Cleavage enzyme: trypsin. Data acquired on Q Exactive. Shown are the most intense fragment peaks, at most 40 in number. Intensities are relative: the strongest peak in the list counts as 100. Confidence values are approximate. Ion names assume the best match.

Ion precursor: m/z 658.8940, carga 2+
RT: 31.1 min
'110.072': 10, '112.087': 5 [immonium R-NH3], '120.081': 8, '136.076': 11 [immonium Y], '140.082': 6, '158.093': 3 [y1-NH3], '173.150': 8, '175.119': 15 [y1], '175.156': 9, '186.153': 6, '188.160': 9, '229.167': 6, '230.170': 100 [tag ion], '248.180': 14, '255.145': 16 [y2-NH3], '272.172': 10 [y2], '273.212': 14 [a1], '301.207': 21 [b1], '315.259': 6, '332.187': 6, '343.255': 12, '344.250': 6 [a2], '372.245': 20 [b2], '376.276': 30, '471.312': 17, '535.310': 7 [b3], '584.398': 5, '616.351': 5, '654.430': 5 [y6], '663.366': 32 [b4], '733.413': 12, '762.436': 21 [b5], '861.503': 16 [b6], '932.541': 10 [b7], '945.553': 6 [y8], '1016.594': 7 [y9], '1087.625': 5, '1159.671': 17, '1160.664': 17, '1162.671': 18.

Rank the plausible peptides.
[+229.1629]-AAYQVVALPR
Confidence: almost certain

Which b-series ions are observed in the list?
b1, b2, b3, b4, b5, b6 and b7.

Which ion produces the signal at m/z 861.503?
The peak at m/z 861.503 is assigned to b6, which represents the first 6 residues (AAYQVV), charge 1+.